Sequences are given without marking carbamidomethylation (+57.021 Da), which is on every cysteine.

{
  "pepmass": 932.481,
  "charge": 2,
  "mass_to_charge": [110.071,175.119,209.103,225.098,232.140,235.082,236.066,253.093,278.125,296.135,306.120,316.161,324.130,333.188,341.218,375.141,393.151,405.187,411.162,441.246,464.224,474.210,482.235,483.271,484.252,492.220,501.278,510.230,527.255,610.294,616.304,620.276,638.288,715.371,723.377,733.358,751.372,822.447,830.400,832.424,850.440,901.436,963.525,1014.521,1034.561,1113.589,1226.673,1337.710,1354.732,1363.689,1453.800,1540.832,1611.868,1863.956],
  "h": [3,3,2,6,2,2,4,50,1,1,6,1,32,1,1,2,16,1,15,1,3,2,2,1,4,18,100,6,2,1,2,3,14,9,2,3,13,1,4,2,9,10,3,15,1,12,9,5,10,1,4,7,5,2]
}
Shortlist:
- DHASVQLVIADVDPATGR (prob. 0.99)
Mods: none
Elemental formula: C79H130N24O28
Cleavages seen: 15 of 17
Interpreted peaks:
110.071,H immonium
175.119,y1
209.103,int(HA)
225.098,a2
232.140,y2
235.082,b2-18
253.093,b2
296.135,a3
306.120,b3-18
316.161,y3-17
324.130,b3
333.188,y3
341.218,int(VQL)
393.151,b4-18
411.162,b4
482.235,a5
483.271,y5-18
484.252,y5-17
492.220,b5-18
501.278,y5
510.230,b5
610.294,a6
616.304,y6
620.276,b6-18
638.288,b6
715.371,y7
723.377,a7
733.358,b7-18
751.372,b7
822.447,a8
830.400,y8
832.424,b8-18
850.440,b8
901.436,y9
963.525,b9
1014.521,y10
1034.561,b10
1113.589,y11
1226.673,y12
1337.710,y13-17
1354.732,y13
1363.689,b13
1453.800,y14
1540.832,y15
1611.868,y16
1863.956,p

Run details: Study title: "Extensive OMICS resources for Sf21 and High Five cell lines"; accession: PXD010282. Species listed for the study: Spodoptera frugiperda and Trichoplusia ni. The sample: strain: Sf21; material: cells; extract: tryptic peptides, high pH reversed-phase prefractionated; method: MaxQuant Andromeda peak list, HCD FTMS. Proteins were subjected to digestion with trypsin. Fragment m/z values are singly charged equivalents where a charge could be assigned, and as recorded otherwise.